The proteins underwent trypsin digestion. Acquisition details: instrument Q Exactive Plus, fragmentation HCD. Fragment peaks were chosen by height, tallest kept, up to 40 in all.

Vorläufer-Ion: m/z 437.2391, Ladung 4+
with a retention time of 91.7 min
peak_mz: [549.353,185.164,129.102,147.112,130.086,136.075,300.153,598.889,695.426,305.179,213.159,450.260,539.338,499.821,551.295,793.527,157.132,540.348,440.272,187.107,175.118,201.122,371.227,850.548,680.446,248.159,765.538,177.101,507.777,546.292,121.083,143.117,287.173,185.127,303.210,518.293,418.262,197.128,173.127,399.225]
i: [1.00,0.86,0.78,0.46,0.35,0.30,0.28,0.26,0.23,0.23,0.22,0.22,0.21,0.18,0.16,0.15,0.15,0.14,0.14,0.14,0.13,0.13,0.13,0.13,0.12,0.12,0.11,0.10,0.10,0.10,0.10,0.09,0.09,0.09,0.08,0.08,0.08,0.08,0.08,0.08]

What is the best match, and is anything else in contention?
LADVFVSDGFGVVHRK (prob. 0.99)

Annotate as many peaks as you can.
y1 (147.112), y2 (303.210), y3 (440.272), y4 (539.338), y6 (695.426), y8++ (450.260), y9++ (507.777), y10++ (551.295), b2 (185.127), b3 (300.153), b4 (399.225), b5 (546.292), y1-H2O (129.102), y1-NH3 (130.086), a2 (157.132), a4 (371.227), a5 (518.293)